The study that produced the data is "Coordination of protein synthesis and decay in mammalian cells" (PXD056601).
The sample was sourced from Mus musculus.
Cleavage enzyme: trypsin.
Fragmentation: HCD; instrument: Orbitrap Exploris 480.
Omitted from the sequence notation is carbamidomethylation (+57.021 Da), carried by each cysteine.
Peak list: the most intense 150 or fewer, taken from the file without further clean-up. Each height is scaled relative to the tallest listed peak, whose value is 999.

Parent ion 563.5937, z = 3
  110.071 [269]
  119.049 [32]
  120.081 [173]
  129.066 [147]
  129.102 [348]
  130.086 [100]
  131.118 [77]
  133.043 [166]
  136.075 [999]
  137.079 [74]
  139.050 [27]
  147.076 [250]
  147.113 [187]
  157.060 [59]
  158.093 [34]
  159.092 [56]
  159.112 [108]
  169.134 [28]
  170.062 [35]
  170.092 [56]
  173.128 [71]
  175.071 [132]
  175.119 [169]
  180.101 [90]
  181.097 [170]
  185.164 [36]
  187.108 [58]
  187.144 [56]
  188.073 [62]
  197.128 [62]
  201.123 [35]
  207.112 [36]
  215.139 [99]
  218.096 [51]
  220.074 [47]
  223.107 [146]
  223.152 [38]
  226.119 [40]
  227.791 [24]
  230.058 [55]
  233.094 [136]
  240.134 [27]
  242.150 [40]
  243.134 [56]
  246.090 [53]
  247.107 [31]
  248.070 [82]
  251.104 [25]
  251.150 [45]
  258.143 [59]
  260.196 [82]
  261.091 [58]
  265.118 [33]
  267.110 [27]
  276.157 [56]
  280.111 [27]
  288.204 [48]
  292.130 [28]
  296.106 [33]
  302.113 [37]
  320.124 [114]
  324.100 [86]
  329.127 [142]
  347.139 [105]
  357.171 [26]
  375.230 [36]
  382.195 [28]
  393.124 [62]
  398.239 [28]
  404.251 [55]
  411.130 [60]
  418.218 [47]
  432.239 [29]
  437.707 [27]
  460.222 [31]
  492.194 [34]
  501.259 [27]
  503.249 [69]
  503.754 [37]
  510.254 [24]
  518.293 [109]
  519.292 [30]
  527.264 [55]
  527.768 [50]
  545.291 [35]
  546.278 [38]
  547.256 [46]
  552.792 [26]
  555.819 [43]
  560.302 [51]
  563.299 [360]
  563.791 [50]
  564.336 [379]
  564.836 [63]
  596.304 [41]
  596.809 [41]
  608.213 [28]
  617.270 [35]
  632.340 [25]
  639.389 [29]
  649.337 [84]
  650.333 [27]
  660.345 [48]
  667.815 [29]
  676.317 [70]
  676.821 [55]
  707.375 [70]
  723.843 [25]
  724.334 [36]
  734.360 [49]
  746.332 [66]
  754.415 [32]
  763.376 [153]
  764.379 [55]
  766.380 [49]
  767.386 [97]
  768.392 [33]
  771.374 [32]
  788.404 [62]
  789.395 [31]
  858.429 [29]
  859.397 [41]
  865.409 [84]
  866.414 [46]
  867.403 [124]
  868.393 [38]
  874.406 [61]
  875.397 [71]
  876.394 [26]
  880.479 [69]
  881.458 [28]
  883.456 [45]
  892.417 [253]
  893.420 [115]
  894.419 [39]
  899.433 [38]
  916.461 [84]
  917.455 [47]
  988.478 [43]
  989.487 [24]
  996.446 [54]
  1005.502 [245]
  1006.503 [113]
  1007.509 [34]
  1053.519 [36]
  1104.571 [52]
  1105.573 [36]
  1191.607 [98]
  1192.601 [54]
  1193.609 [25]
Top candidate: SSYCSVIENMNKEK 0.99
Chemical formula: C69H113N19O26S2
Monoisotopic mass: 1687.7546 Da
Bonds covered: 12 of 13
From protein: Ankycorbin (Rai14, Q9EP71)
Species: Mus musculus
Measured neutral mass: 1687.759 Da
Order not fixed by the main ion series: none
Fragment ions: 129.10 is y1-H2O+; 130.09 is y1-NH3+; 133.04 is immonium C(cam); 136.08 is immonium Y; 137.08 is immonium Y isotope; 147.08 is a2+; 147.11 is y1+; 157.06 is b2-H2O+; 175.07 is b2+; 258.14 is y2-H2O+; 276.16 is y2+; 320.12 is b3-H2O+; 329.13 is internal-CSV-H2O; 347.14 is internal-CSV; 382.20 is y6++; 393.12 is internal-SYC-H2O; 404.25 is y3+; 411.13 is internal-SYC; 437.71 is y7-H2O++; 460.22 is internal-CSVI; 518.29 is y4+; 519.29 is y4+ isotope; 552.79 is y9++; 596.30 is y10++; 596.81 is y10++ isotope; 649.34 is y5+; 676.32 is y11++; 676.82 is y11++ isotope; 763.38 is y6+; 764.38 is y6+ isotope; 874.41 is y7-H2O+; 875.40 is y7-NH3+; 876.39 is y7-NH3+ isotope; 892.42 is y7+; 893.42 is y7+ isotope; 894.42 is y7+ 2nd isotope; 988.48 is y8-NH3+; 989.49 is y8-NH3+ isotope; 1005.50 is y8+; 1006.50 is y8+ isotope; 1007.51 is y8+ 2nd isotope; 1104.57 is y9+; 1105.57 is y9+ isotope; 1191.61 is y10+; 1192.60 is y10+ isotope; 1193.61 is y10+ 2nd isotope